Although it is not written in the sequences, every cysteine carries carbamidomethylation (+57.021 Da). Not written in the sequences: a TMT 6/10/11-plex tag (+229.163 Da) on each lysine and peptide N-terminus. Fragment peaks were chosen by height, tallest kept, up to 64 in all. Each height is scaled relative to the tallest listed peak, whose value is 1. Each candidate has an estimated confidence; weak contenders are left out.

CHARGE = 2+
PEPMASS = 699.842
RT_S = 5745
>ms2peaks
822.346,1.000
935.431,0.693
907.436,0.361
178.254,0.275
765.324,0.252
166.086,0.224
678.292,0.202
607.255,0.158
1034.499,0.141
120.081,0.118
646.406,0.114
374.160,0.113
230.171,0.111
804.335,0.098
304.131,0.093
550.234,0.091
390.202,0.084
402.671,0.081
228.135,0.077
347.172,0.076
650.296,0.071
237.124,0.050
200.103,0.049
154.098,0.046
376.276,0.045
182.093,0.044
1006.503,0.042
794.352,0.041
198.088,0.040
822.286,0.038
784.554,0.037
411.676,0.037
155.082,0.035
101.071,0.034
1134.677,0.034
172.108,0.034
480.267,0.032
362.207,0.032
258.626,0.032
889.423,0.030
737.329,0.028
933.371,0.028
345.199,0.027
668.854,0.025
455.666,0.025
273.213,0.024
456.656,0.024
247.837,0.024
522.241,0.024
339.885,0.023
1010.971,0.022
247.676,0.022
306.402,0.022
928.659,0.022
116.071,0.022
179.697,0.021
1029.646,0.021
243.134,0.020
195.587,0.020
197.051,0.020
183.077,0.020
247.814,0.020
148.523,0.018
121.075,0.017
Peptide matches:
  CCGASGLVQAF (99%)
Modified residues: only the fixed ones
Chemical formula: C56[13C]4H96N15[15N]O18S2
Backbone bonds with an ion: 10 of 10
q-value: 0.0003
Specificity: one end was not made by the enzyme
Order taken from the database: none
Explained peaks:
| m/z | ion |
|---|---|
| 101.071 | imm Q |
| 120.081 | imm F |
| 166.086 | y1 |
| 172.108 | internal-QA-CO |
| 200.103 | internal-QA |
| 228.135 | internal-VQ |
| 230.171 | tag ion |
| 237.124 | y2 |
| 347.172 | y3-H2O |
| 362.207 | a1 |
| 390.202 | b1 |
| 522.241 | a2 |
| 550.234 | b2 |
| 607.255 | b3 |
| 650.296 | a4 |
| 678.292 | b4 |
| 737.329 | a5 |
| 765.324 | b5 |
| 794.352 | a6 |
| 804.335 | b6-H2O |
| 822.346 | b6 |
| 907.436 | a7 |
| 935.431 | b7 |
| 1006.503 | a8 |
| 1034.499 | b8 |

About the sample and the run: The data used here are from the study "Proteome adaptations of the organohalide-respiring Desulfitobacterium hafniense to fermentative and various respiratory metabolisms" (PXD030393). The biological source of the sample is Desulfitobacterium hafniense DCB-2. Recorded for this sample: strain: DCB-2; material: cells; extract: OFF-Gel peptide fraction; fraction: 04. Protease for the digest: trypsin. The spectra come from Orbitrap Fusion Lumos, and fragmentation was by HCD.